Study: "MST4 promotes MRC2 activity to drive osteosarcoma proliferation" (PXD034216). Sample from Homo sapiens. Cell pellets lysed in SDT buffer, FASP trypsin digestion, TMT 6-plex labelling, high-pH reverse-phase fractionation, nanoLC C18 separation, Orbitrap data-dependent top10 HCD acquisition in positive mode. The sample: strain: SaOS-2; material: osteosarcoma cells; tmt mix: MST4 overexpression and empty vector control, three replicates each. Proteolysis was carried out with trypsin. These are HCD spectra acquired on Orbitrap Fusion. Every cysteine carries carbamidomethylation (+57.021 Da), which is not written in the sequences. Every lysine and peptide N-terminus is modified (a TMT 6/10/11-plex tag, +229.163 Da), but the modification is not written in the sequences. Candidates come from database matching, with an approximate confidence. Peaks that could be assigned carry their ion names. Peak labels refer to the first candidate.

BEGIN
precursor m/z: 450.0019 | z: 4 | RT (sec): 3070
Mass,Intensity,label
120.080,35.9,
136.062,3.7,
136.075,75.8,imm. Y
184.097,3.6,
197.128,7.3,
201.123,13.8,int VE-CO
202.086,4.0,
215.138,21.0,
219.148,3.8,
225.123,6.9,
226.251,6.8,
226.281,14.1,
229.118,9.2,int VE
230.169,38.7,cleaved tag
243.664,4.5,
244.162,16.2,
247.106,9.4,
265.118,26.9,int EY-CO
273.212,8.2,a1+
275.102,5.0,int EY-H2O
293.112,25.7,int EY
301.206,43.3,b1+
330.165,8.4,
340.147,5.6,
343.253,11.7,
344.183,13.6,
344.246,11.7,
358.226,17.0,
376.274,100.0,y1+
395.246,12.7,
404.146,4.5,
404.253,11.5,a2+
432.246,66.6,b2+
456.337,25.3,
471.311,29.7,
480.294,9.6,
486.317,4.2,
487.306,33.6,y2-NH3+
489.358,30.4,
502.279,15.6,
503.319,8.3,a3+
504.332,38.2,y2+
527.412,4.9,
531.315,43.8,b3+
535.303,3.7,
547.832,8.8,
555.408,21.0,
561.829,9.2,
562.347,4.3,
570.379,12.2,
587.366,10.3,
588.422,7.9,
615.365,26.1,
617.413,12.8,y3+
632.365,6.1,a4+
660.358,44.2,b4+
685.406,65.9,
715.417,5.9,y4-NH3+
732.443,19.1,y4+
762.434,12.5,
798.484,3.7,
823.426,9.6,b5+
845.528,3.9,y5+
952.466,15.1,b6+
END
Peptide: AMVEYEIDLQK
Probability: 99%
Other possibilities: none
Molecular formula: C75[13C]8H135N15[15N]2O24S
Monoisotopic mass: 1795.9796 Da
Error: -0.6 ppm
Cleavages seen: 10 of 10
Source protein: Poly [ADP-ribose] polymerase 1 (PARP1, P09874)
Location: 685-695
Protein's organism: Homo sapiens
Observed mass: 1795.978 Da
Order not fixed by the main ion series: none